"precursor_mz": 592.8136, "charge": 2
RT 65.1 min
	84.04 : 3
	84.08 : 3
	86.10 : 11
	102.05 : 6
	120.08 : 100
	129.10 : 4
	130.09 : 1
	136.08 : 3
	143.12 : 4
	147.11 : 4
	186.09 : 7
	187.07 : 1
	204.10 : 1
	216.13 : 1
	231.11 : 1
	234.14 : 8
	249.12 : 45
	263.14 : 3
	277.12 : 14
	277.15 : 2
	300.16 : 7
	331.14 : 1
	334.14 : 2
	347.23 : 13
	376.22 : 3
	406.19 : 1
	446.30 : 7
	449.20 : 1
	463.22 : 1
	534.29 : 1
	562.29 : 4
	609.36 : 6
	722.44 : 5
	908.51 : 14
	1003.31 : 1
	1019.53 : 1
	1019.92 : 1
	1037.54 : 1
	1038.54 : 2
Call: FEGEIYVLSK
ID confidence: 0.99
Other candidates: -
Modifications: none; Chemical formula: C56H85N11O17; Calculated mass: 1183.6125 Da; Error: +0.1 ppm; Explained intensity: 91%; Bond coverage: 8 of 9; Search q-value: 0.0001; Species: Helicobacter pylori; Order not shown by the fragments: F1-E2
What each peak is:
	84.04 : 3 E-18 immonium
	84.08 : 3 K-17 immonium
	86.10 : 11 L/I immonium
	102.05 : 6 E immonium
	120.08 : 100 F immonium
	129.10 : 4 y_1-18
	130.09 : 1 y_1-17
	136.08 : 3 Y immonium
	143.12 : 4 unknown
	147.11 : 4 y_1
	186.09 : 7 unknown
	187.07 : 1 EG internal
	204.10 : 1 unknown
	216.13 : 1 y_2-18
	231.11 : 1 unknown
	234.14 : 8 y_2
	249.12 : 45 a_2
	263.14 : 3 YV internal
	277.12 : 14 b_2
	277.15 : 2 unknown
	300.16 : 7 GEI internal
	331.14 : 1 unknown
	334.14 : 2 b_3
	347.23 : 13 y_3
	376.22 : 3 IYV internal
	406.19 : 1 EIY internal
	446.30 : 7 y_4
	449.20 : 1 unknown
	463.22 : 1 GEIY internal
	534.29 : 1 unknown
	562.29 : 4 unknown
	609.36 : 6 y_5
	722.44 : 5 y_6
	908.51 : 14 y_8
	1003.31 : 1 unknown
	1019.53 : 1 y_9-18
	1019.92 : 1 unknown
	1037.54 : 1 unknown
	1038.54 : 2 unknown

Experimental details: Recorded for this sample: organism: Helicobacter pylori. Proteins were subjected to digestion with trypsin.